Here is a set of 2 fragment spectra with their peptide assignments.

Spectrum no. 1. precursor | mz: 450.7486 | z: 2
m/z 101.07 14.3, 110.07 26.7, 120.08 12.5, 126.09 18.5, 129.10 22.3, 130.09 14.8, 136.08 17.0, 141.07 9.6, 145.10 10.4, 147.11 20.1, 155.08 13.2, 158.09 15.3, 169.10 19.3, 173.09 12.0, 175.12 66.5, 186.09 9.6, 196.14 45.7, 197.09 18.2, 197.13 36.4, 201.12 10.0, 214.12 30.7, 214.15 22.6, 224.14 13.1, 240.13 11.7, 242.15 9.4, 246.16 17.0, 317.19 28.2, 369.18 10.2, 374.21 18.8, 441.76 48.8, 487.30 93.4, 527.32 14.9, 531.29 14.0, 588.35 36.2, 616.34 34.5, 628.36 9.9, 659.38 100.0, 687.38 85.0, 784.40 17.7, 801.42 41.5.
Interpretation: VNAELQAR
Confidence: 0.99
Ions assigned:
| m/z | ion |
|---|---|
| 101.07 | Q immonium |
| 158.09 | y(1)-17 |
| 175.12 | y(1) |
| 186.09 | internal-NA |
| 197.09 | b(2)-17 |
| 214.12 | b(2) |
| 214.15 | internal-LQ-28 |
| 242.15 | internal-LQ |
| 246.16 | y(2) |
| 374.21 | y(3) |
| 487.30 | y(4) |
| 616.34 | y(5) |
| 687.38 | y(6) |
| 784.40 | y(7)-17 |
| 801.42 | y(7) |

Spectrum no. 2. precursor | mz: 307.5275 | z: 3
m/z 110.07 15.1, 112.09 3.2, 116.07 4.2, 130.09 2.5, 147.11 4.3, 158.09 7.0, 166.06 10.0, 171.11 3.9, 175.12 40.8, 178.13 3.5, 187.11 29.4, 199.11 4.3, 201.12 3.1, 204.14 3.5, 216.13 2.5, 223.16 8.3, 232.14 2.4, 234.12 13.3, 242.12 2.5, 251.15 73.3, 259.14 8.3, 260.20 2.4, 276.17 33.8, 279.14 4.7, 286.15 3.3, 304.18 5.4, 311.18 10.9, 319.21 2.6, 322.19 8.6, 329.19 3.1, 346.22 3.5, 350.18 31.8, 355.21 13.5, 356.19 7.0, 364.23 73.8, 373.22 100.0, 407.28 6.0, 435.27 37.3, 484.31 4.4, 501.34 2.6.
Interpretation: LHLAIPTR
Confidence: 0.99
Ions assigned:
| m/z | ion |
|---|---|
| 110.07 | H immonium |
| 112.09 | R-17 immonium |
| 158.09 | y(1)-17 |
| 171.11 | internal-PT-28 |
| 175.12 | y(1) |
| 187.11 | y(3)^2+ |
| 199.11 | internal-PT |
| 223.16 | a(2) |
| 251.15 | b(2) |
| 259.14 | y(2)-17 |
| 276.17 | y(2) |
| 322.19 | internal-HLA |
| 346.22 | b(3)-18 |
| 355.21 | y(3)-18 |
| 356.19 | y(3)-17 |
| 364.23 | b(3) |
| 373.22 | y(3) |
| 407.28 | a(4) |
| 435.27 | b(4) |

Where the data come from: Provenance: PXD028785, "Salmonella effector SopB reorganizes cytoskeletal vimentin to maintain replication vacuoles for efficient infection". The sample was prepared from Homo sapiens. The protein sample was treated with trypsin for digestion. Spectra were acquired by HCD fragmentation; the instrument was Q Exactive HF.